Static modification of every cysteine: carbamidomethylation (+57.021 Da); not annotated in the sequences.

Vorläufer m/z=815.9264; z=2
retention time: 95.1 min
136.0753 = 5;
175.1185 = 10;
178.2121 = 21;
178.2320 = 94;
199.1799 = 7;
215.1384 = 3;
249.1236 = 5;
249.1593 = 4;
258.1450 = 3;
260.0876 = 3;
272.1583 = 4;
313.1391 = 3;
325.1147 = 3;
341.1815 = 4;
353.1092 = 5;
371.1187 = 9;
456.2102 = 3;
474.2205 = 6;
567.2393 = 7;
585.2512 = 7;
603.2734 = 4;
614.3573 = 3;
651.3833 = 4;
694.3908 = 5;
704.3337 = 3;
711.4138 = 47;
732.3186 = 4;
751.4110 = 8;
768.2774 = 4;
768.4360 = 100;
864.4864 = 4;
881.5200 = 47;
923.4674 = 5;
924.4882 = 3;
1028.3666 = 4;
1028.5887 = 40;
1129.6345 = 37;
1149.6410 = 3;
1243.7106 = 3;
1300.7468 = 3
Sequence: EDSGLTFIGPPASAIR
Conf.: 99%
Lower-ranked matches: -
Mods: none; Elemental formula: C72H115N19O24; Share of listed intensity explained: 63%; Bonds covered: 8 of 15; Cleavage: one end was not made by the enzyme
Ion assignments: 175.1185 y1 | 614.3573 y6 | 711.4138 y7 | 768.4360 y8 | 881.5200 y9 | 1028.5887 y10 | 1129.6345 y11 | 751.4110 y15^2 | 694.3908 y7-NH3 | 864.4864 y9-NH3 | 371.1187 b4-H2O | 585.2512 b6-H2O | 732.3186 b7-H2O | 215.1384 internal LT | 249.1236 internal TF | 258.1450 internal SGL | 260.0876 internal DSG | 272.1583 internal GLT

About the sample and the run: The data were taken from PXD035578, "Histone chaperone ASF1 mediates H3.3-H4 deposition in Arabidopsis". The sample derives from Arabidopsis thaliana. Sample details: strain: Col-0; method: IP-MS, 140 min gradient, Orbitrap. The digest was prepared with trypsin. Dissociation method: HCD.